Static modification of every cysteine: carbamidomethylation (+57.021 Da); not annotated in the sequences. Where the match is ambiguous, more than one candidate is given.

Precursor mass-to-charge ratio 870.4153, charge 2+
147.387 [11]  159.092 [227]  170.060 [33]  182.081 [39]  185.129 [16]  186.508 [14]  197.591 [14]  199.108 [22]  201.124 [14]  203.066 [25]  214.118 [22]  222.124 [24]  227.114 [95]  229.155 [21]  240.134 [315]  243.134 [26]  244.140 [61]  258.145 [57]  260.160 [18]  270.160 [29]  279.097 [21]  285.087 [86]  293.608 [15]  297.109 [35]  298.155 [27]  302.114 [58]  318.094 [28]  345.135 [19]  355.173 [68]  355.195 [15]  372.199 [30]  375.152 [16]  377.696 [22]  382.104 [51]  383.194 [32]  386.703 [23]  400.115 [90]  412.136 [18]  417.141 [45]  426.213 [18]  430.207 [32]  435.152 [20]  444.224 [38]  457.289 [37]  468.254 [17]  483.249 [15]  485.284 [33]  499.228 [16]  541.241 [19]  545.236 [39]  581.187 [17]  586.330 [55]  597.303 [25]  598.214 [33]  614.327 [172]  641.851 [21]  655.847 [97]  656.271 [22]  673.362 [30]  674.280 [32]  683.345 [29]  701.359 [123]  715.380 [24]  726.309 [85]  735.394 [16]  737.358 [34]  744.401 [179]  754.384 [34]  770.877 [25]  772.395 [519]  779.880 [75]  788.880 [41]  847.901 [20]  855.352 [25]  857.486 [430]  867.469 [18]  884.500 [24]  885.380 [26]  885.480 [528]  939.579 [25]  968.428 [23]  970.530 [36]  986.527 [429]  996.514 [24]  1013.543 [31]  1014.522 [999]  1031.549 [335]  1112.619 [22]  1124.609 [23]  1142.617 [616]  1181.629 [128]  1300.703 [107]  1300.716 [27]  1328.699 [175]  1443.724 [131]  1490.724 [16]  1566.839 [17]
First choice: SRQIESAIEKWDDY
How sure: 99%
Other candidates: -
Mods: none; Molecular formula: C76H114N20O27; Theoretical neutral mass: 1738.8162 Da; Error: -0.1 ppm; Explained intensity: 80%; Backbone bonds with an ion: 12 of 13; Source protein: Cathepsin L-like (cpl-1, O45734); Location: 22-35; Precursor neutral mass: 1738.816 Da; Order not shown by the fragments: S1-R2
Peak annotations:
imm. W: 159.09
y1+: 182.08
int AI: 185.13
b2-NH3+: 227.11
int EK-H2O: 240.13
int IE: 243.13
b2+: 244.14
int EK: 258.15
y2-H2O+: 279.10
y2+: 297.11
int WD: 302.11
b3-NH3+: 355.17
b3+: 372.20
b7-H2O++: 377.70
b7++: 386.70
y3+: 412.14
int WDD: 417.14
int EKW-H2O: 426.21
int KWD: 430.21
int EKW: 444.22
a4+: 457.29
b4-NH3+: 468.25
b4+: 485.28
int KWDD: 545.24
a5+: 586.33
b5-NH3+: 597.30
y4+: 598.21
b5+: 614.33
b11-H2O++: 655.85
a6+: 673.36
b6-H2O+: 683.35
b6+: 701.36
y5+: 726.31
a7+: 744.40
b7-H2O+: 754.38
b13-H2O++: 770.88
b7+: 772.40
b13++: 779.88
y6+: 855.35
a8+: 857.49
b8-H2O+: 867.47
b8+: 885.48
y7+: 968.43
a9+: 986.53
b9-H2O+: 996.51
b9+: 1014.52
b10-H2O+: 1124.61
b10+: 1142.62
a11+: 1300.70
b11+: 1328.70
b12+: 1443.72

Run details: The biological material was derived from Caenorhabditis elegans. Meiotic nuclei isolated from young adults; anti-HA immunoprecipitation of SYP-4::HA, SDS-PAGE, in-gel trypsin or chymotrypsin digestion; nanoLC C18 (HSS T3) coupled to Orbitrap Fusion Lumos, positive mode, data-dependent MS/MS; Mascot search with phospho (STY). Recorded for this sample: strain: syp-4::ha(ie29); gfp::cosa-1(meIs8); genotype: HA-tagged SYP-4, GFP-tagged COSA-1; material: meiotic nuclei from germline; time: young adult (48 hours after L1); medium: peptone-enriched nematode growth medium with E. coli OP50; treatment: bait: anti-HA antibody (SYP-4::HA); extract: anti-HA immunoprecipitation, in-gel digestion. Digestion of the proteins employed chymotrypsin.